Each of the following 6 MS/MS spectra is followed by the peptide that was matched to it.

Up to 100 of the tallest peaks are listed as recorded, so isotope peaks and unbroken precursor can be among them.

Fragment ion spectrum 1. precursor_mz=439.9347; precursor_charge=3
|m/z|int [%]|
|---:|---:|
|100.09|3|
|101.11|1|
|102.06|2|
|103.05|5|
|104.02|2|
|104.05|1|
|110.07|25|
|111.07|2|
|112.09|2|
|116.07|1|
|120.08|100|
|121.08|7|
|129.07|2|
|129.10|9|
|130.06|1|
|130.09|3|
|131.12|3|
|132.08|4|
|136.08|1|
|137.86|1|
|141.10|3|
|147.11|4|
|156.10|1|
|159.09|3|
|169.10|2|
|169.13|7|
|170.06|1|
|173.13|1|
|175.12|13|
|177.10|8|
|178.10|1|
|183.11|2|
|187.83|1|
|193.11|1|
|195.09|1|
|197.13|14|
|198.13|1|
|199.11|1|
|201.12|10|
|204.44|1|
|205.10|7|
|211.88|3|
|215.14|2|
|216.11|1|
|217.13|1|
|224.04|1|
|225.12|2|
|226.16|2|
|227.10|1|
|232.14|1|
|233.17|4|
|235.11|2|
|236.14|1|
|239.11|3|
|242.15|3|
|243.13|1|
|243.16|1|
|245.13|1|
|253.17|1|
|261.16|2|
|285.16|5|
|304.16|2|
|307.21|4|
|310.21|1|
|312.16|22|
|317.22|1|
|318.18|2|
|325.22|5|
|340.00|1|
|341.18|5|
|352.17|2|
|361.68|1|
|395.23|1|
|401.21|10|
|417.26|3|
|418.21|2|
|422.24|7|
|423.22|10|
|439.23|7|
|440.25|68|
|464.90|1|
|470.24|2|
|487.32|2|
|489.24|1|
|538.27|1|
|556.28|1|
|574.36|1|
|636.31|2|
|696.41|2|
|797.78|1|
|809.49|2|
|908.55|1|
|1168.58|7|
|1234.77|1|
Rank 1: IQAPVLLIHGEK
ID confidence: 0.90
Interpreted peaks: 110.07 Imm-H; 129.10 y1-H2O; 147.11 y1; 130.09 y1-NH3; 242.15 b2; 470.24 y4; 102.06 Imm-E; 225.12 b2-NH3; 809.49 y7; 111.07 Imm-H isotope; 696.41 y6; 908.55 y8; 101.11 Imm-K

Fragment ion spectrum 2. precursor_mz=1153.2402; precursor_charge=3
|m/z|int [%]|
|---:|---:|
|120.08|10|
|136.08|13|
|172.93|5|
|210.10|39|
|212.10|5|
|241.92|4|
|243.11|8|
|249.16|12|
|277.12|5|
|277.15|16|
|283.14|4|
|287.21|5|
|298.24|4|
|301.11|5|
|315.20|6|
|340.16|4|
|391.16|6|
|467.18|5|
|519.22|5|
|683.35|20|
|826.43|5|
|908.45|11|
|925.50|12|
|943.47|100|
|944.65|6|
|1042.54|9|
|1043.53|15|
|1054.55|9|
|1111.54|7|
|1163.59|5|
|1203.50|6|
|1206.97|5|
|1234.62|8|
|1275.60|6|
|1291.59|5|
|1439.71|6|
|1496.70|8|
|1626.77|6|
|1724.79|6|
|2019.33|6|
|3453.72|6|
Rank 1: YIFENQLPGSLKDDIVEGPNGEVPYPFTYR
ID confidence: 0.90
Interpreted peaks: 943.47 y7; 683.35 y5; 277.15 b2; 136.08 Imm-Y; 249.16 a2; 908.45 b7; 120.08 Imm-F; 1042.54 y8; 243.11 NQ internal; 1496.70 y13; 1439.71 y12; 1724.79 y15; 391.16 FEN internal; 519.22 FENQ internal; 212.10 PN internal; 277.12 FE internal; 301.11 NGE internal

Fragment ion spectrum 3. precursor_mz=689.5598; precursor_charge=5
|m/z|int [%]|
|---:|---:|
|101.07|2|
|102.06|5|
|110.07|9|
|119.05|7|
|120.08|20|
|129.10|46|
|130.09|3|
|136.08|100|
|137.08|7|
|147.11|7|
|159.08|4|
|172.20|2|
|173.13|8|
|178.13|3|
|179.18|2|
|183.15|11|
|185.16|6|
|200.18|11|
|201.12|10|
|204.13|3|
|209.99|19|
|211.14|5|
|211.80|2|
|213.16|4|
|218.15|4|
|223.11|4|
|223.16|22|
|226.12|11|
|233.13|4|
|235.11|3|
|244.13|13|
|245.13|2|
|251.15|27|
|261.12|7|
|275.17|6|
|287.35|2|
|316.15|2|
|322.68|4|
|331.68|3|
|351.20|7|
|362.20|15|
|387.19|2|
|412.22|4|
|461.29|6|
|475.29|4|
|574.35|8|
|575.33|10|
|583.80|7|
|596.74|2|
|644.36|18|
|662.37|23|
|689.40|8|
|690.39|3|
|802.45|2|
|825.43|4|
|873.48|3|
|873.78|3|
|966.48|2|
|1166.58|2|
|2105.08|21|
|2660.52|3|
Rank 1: HIPLNSYASLDKPIFDEESDRTLLDVISGAK
ID confidence: 0.90
Interpreted peaks: 136.08 Imm-Y; 129.10 y1-H2O; 251.15 b2; 662.37 b6; 223.16 a2; 2105.08 y19; 120.08 Imm-F; 644.36 y12++; 362.20 y4; 244.13 DK internal; 183.15 IP-CO internal; 201.12 y2-NH3; 575.33 b5; 110.07 Imm-H; 574.35 y6; 147.11 y1; 137.08 Imm-Y isotope; 185.16 VI-CO internal; 275.17 y3; 461.29 b4; 211.14 IP internal; 102.06 Imm-E; 159.08 AS internal; 825.43 b7; 213.16 VI internal; 475.29 y5; 412.22 PLNS internal; 218.15 y2; 322.68 b6-H2O++; 130.09 y1-NH3; 235.11 YA internal; 873.78 y24+++; 331.68 b6++; 966.48 b9-NH3; 387.19 ASLD internal; 316.15 SLD internal

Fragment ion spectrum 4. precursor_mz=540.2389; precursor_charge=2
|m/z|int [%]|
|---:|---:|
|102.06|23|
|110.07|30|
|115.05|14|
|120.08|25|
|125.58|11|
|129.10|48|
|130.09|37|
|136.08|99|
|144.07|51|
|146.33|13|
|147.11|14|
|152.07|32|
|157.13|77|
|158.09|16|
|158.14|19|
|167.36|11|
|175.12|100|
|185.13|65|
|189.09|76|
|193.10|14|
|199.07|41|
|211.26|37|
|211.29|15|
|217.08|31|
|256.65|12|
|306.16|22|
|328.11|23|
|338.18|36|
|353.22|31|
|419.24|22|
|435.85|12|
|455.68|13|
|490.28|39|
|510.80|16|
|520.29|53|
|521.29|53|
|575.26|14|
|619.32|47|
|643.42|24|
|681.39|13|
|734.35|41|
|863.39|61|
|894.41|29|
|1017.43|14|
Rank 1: DTEDEALMR
ID confidence: 0.99
Interpreted peaks: 175.12 y1; 189.09 a2; 863.39 y7; 619.32 y5; 199.07 b2-H2O; 734.35 y6; 490.28 y4; 217.08 b2; 102.06 Imm-E; 328.11 b3-H2O; 419.24 y3; 306.16 y2; 158.09 y1-NH3

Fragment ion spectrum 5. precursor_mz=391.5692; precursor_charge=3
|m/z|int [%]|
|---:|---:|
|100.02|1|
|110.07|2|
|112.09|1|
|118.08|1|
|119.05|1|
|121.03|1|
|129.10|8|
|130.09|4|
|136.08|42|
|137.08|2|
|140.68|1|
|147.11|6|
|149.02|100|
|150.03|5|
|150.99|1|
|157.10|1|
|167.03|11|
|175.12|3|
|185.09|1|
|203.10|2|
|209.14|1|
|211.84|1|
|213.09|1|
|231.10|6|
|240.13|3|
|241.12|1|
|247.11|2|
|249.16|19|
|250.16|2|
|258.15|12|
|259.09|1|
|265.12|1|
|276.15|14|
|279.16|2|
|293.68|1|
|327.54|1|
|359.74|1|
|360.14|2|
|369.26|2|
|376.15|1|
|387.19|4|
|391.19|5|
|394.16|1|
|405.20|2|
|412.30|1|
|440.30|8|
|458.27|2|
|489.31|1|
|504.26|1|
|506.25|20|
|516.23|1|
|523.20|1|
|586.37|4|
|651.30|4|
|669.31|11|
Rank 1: RVIAM(ox)PSVRK
ID confidence: 0.90
Interpreted peaks: 440.30 b4; 129.10 y1-H2O; 147.11 y1; 586.37 y5; 130.09 y1-NH3; 369.26 b3; 412.30 a4; 489.31 y4; 293.68 y5++; 112.09 Imm-R-NH3

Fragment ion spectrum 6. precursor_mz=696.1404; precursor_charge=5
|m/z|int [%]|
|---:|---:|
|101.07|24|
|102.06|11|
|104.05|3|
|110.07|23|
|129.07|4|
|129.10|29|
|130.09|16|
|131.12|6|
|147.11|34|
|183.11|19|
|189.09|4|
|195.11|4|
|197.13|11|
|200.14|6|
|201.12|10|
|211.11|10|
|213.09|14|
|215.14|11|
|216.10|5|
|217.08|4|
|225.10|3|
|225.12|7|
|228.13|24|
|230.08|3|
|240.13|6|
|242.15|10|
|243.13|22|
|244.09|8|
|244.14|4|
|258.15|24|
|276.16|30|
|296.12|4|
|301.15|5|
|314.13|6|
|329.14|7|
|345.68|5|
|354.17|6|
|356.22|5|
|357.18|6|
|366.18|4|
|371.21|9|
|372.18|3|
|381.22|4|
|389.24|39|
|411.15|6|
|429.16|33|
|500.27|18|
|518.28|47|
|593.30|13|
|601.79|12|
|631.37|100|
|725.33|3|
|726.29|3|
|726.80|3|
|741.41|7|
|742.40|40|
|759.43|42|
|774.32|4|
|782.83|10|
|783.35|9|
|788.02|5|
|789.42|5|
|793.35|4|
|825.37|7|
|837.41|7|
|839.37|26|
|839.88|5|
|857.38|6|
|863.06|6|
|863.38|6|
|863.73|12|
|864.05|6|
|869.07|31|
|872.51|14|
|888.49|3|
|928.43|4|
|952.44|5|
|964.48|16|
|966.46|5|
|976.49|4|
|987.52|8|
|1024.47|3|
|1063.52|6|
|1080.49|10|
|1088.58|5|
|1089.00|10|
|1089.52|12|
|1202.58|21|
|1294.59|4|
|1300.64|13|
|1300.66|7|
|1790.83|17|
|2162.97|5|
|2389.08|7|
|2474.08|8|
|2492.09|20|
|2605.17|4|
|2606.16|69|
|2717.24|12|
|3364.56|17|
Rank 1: LNESHEELQMTHDLLKEEPDTDLQLELEK
ID confidence: 0.99
Interpreted peaks: 631.37 y5; 518.28 y4; 759.43 y6; 742.40 y6-NH3; 389.24 y3; 147.11 y1; 429.16 PDTD internal; 869.07 b22+++; 276.16 y2; 129.10 y1-H2O; 839.37 b14++; 258.15 y2-H2O; 228.13 b2; 101.07 Imm-Q; 110.07 Imm-H; 243.13 EL internal; 500.27 y4-H2O; 1790.83 b15; 130.09 y1-NH3; 213.09 PD internal; 872.51 y7; 593.30 y10-H2O++; 215.14 EL-CO internal; 102.06 Imm-E; 1080.49 b9; 211.11 b2-NH3; 242.15 LQ internal; 1089.00 b18++; 782.83 b13++; 371.21 y6-H2O++; 244.09 NE internal; 987.52 y8; 741.41 y6-H2O; 1300.66 y11; 225.12 EL-H2O internal; 2389.08 b20; 357.18 b3; 354.17 EEL-H2O internal; 314.13 PDT internal; 200.14 a2; 952.44 b8; 1088.58 y9; 356.22 LEL internal; 216.10 NE-CO internal; 189.09 ES-CO internal; 244.14 EL internal isotope; 366.18 HDL internal; 774.32 b13-NH3++; 1294.59 b11-H2O; 217.08 ES internal; 2605.17 b22; 296.12 PDT-H2O internal; 372.18 EEL internal; 225.10 SH internal; 725.33 b12++; 104.05 Imm-M; 1024.47 b17++

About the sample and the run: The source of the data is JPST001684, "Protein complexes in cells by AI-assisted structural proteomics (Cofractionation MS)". Organism of origin: Bacillus subtilis subsp. subtilis str. 168. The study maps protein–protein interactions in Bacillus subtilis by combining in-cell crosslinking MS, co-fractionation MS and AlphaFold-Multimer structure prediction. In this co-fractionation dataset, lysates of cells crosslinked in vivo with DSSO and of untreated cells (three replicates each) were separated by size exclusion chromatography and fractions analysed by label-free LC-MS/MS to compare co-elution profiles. Digested with trypsin. Source instrument: Q Exactive.